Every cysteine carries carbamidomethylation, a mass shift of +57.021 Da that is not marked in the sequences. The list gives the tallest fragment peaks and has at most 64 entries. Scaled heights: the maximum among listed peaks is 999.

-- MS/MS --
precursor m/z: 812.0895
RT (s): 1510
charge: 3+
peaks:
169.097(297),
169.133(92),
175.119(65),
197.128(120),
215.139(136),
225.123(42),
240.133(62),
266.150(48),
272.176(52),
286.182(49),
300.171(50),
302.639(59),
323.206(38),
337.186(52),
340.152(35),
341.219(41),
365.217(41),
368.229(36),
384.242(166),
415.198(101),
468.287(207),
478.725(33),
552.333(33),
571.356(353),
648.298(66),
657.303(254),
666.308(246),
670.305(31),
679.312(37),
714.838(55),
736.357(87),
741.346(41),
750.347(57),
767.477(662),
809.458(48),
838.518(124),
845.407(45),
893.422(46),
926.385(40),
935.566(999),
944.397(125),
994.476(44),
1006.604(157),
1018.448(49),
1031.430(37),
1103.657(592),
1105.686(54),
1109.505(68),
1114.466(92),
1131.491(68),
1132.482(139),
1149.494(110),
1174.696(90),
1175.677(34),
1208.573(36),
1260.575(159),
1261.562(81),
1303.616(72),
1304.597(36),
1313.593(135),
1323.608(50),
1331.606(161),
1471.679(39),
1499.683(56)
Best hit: ELN[+0.9840]EGREDSTKAPAPAPVPVTVR 0.95
Mods: deamidation on N3
Monoisotopic mass: 2433.2500 Da
Intensity explained: 81%
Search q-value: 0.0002
Protein: Calpain A (EmuJ_000911200, A0A068Y9K5)
Precursor neutral mass: 2433.247 Da
Order taken from the database: E1-D8, P17-V18, P19-V22
Interpreted peaks:
* 175.119 = y1
* 571.356 = y5
* 286.182 = y5++
* 767.477 = y7
* 384.242 = y7++
* 838.518 = y8
* 935.566 = y9
* 468.287 = y9++
* 1006.604 = y10
* 1103.657 = y11
* 552.333 = y11++
* 1174.696 = y12
* 944.397 = b8
* 1031.430 = b9
* 1132.482 = b10
* 1260.575 = b11
* 1331.606 = b12
* 666.308 = b12++
* 714.838 = b13++
* 750.347 = b14++
* 225.123 = b2-H2O
* 340.152 = b3-H2O
* 926.385 = b8-H2O
* 1114.466 = b10-H2O
* 1313.593 = b12-H2O
* 657.303 = b12-H2O++
* 741.346 = b14-H2O++
* 215.139 = a2
* 1303.616 = a12
* 169.097 = internal-AP
* 169.133 = internal-PV-CO
* 197.128 = internal-PV
* 240.133 = internal-APA
* 266.150 = internal-PAP
* 337.186 = internal-APAP
* 365.217 = internal-PAPV
* 368.229 = internal-KAPA

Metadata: Source species: Echinococcus multilocularis. Recorded for this sample: material: metacestode vesicle tissue; method: nanoLC C18, Q Exactive, data-dependent label-free. Protein cleavage by trypsin. Fragmentation | HCD.